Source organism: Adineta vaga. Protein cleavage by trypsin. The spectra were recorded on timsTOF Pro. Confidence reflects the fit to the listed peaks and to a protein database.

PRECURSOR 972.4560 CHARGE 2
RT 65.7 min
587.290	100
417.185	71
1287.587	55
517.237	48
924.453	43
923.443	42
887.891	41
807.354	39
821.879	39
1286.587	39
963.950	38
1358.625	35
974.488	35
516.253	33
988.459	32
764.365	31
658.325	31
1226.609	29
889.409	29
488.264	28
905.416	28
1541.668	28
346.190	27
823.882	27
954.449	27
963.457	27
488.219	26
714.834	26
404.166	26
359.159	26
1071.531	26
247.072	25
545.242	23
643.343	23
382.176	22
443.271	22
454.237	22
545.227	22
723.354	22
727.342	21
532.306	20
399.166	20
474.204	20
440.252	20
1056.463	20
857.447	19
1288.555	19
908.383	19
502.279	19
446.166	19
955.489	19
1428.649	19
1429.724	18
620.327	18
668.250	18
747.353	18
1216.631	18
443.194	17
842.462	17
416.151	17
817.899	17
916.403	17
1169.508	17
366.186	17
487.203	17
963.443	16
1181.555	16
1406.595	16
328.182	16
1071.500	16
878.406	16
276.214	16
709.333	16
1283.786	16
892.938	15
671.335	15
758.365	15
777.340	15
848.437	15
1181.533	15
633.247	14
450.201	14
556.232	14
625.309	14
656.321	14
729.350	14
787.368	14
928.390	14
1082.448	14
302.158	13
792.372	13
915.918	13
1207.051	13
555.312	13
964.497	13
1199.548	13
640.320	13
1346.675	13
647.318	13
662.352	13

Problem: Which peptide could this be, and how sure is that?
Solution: IGMDVAASEFFDEQEKK, confident

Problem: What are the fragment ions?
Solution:
mz,ion
532.306,y4+
923.443,y7+
1199.548,y9+
1286.587,y10+
1428.649,y12+
714.834,y12++
764.365,y13++
821.879,y14++
915.918,y16++
302.158,b3+
417.185,b4+
516.253,b5+
587.290,b6+
658.325,b7+
643.343,y5-H2O+
758.365,y6-H2O+
1181.555,y9-H2O+
878.406,y15-H2O++
399.166,b4-H2O+
640.320,b7-H2O+
727.342,b8-H2O+
963.457,p-H2O++
963.950,p-NH3++
924.453,y7+ isotope
1287.587,y10+ isotope